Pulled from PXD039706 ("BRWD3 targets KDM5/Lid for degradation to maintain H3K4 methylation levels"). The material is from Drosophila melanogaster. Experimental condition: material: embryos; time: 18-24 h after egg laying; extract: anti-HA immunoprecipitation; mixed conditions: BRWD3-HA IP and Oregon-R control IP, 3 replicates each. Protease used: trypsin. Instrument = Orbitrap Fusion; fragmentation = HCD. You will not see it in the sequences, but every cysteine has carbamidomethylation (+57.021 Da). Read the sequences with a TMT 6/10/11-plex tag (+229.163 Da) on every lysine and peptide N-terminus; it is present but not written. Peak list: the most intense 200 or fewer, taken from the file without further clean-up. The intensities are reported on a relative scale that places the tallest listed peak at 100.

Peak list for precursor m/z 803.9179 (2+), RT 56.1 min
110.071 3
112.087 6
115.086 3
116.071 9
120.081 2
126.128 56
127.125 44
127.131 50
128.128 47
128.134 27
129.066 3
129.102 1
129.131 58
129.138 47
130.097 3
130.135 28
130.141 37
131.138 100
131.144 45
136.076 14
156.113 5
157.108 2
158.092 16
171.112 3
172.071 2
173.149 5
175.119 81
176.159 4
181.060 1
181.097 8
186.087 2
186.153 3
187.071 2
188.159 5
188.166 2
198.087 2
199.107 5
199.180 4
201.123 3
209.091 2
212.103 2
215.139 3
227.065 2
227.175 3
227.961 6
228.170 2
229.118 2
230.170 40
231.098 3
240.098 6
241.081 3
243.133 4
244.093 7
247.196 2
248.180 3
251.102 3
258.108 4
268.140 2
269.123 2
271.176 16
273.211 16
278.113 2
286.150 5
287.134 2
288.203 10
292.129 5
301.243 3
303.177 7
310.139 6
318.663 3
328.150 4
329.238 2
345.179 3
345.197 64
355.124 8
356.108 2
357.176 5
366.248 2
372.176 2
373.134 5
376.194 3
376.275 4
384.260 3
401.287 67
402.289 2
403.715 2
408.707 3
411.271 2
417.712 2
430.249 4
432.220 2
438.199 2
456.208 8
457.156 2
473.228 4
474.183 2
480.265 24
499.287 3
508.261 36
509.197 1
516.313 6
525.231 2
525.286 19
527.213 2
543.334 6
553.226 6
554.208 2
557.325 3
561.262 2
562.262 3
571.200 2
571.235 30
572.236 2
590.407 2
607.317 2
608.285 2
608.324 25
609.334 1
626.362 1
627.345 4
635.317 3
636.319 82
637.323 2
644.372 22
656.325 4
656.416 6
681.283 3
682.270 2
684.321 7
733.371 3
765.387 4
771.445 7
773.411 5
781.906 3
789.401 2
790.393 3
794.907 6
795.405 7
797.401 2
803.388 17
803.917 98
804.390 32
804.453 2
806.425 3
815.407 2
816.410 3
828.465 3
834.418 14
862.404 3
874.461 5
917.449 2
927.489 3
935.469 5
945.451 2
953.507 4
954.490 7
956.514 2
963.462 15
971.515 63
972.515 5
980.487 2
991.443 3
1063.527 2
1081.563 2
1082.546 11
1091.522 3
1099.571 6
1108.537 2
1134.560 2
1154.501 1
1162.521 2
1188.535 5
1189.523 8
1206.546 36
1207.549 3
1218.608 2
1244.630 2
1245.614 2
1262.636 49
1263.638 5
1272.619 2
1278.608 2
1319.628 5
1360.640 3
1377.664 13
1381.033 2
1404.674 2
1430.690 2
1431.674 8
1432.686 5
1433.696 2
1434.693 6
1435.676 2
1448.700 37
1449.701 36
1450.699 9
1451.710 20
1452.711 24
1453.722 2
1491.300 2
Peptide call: DYQPTEQDILR, 99%
PTMs: only the fixed ones; Bond coverage: 10 of 10; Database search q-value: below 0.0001; Protein match: G protein alpha o subunit (Galphao, P16378); Species: Drosophila melanogaster; Residues the ladder does not order: none
Fragment ions:
imm R-NH3	112.087
reporter ion	126.128
reporter ion	127.125
reporter ion	127.131
reporter ion	128.128
reporter ion	128.134
reporter ion	129.131
reporter ion	129.138
reporter ion	130.135
reporter ion	130.141
reporter ion	131.138
reporter ion	131.144
imm Y	136.076
y1-H2O	157.108
y1-NH3	158.092
internal-PT-CO	171.112
y1	175.119
internal-PT-H2O	181.097
internal-PT	199.107
internal-IL-CO	199.180
internal-DI-CO	201.123
internal-IL	227.175
internal-DI	229.118
whole tag	230.170
internal-TE	231.098
internal-EQ-H2O	240.098
internal-QD	244.093
internal-EQ	258.108
y2-NH3	271.176
y2	288.203
internal-YQ	292.129
internal-PTE-H2O	310.139
internal-PTE	328.150
b1	345.197
internal-EQD-H2O	355.124
internal-QDI	357.176
internal-EQD	373.134
y3-NH3	384.260
y3	401.287
y3 iso1	402.289
internal-QPTE	456.208
internal-TEQD	474.183
a2	480.265
y4-NH3	499.287
b2	508.261
y4	516.313
internal-PTEQD	571.235
internal-PTEQD iso1	572.236
a3	608.324
y5-H2O	626.362
y5-NH3	627.345
b3	636.319
b3 iso1	637.323
y5	644.372
internal-PTEQDI	684.321
b4	733.371
y6	773.411
parent-H2O++	794.907
parent-H2O++ iso1	795.405
parent++	803.917
a5	806.425
b5-H2O	816.410
b5	834.418
y7	874.461
a6	935.469
b6-H2O	945.451
y8-H2O	953.507
y8-NH3	954.490
b6	963.462
y8	971.515
y8 iso1	972.515
a7	1063.527
y9-H2O	1081.563
y9-NH3	1082.546
b7	1091.522
y9	1099.571
b8-H2O	1188.535
b8-NH3	1189.523
b8	1206.546
b8 iso1	1207.549
y10-H2O	1244.630
y10-NH3	1245.614
y10	1262.636
y10 iso1	1263.638
b9	1319.628